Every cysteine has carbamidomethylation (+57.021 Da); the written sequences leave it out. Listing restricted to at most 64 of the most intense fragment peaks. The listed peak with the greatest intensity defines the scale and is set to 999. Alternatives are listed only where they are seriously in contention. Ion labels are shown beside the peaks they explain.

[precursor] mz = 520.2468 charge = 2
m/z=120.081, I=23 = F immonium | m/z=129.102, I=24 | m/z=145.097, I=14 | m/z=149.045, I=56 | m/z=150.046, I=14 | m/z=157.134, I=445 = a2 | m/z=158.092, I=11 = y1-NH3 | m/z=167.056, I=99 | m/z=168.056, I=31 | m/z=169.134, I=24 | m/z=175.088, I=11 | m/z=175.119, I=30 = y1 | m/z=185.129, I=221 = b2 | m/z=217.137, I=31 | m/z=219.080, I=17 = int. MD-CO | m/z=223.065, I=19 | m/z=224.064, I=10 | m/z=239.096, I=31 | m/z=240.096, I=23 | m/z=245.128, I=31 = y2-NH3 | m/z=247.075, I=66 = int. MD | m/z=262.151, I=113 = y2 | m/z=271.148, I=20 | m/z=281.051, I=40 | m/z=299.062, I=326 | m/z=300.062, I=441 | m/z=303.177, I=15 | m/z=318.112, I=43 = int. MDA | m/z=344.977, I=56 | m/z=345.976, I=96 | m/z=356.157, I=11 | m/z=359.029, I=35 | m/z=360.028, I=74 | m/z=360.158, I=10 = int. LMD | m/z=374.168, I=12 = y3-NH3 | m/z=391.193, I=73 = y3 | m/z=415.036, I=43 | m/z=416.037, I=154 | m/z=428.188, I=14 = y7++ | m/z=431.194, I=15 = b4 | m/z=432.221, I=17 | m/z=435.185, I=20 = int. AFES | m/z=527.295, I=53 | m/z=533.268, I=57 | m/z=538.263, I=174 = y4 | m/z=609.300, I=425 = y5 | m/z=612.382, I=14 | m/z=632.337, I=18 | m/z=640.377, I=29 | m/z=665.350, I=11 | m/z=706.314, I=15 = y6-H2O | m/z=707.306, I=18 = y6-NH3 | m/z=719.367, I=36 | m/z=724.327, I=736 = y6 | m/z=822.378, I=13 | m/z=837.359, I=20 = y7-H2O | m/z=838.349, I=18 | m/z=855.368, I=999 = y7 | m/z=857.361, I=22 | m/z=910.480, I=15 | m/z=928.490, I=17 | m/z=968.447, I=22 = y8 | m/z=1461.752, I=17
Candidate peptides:
#1 ALMDAFESR (0.99)
Calculated monoisotopic mass: 1038.4804 Da; Precursor error: -1.3 ppm; Matched intensity: 64%; Cleavages seen: 8 of 8; Protein: Fas-associated death domain protein-like (LOC113502307, A0A7E5WG00); Species: Trichoplusia ni; Precursor neutral mass: 1038.479 Da

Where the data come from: The study's record names Spodoptera frugiperda and Trichoplusia ni. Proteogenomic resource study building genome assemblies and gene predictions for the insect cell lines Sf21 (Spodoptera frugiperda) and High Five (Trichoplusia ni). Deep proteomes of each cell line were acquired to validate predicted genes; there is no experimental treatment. Experimental condition: strain: High Five; material: cells; extract: tryptic peptides, high pH reversed-phase prefractionated; method: MaxQuant Andromeda peak list, HCD FTMS. The proteins underwent trypsin digestion. Where isotope peaks gave a fragment's charge, it was converted to its singly charged m/z.